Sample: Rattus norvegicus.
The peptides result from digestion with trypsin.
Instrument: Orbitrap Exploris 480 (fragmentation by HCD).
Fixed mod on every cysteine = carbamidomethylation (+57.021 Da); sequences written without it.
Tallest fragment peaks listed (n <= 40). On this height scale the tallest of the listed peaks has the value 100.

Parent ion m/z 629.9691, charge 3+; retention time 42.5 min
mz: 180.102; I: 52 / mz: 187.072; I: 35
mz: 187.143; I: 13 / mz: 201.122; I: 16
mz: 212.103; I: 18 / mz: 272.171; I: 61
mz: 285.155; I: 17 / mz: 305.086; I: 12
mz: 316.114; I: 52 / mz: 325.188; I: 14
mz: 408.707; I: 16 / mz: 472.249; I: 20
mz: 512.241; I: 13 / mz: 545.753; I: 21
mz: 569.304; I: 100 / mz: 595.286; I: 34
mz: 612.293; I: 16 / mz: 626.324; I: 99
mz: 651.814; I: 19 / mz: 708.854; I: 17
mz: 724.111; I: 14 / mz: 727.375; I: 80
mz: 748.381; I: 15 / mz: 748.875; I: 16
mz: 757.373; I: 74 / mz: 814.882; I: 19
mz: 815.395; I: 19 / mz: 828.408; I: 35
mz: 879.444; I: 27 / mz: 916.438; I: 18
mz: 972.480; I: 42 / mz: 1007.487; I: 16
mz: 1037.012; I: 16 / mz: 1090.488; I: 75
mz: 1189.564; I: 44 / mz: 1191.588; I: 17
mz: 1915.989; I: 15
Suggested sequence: ADEVTLSEAGSTTGPAEPR
Probability correct: 0.99
Explained intensity: 48% | Backbone bonds with an ion: 9 of 18 | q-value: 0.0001 | Protein: Paralemmin-1 (Palm, Q920Q0) | Position in protein: 238-256 | Organism: Rattus norvegicus | Observed mass: 1886.885 Da
Assignments:
ion	m/z
b2+	187.07
internal-VT	201.12
y2+	272.17
y5++	285.16
b3+	316.11
y4+	472.25
y5+	569.30
y6+	626.32
y7+	727.38
y8+	828.41
b9+	916.44
y10+	972.48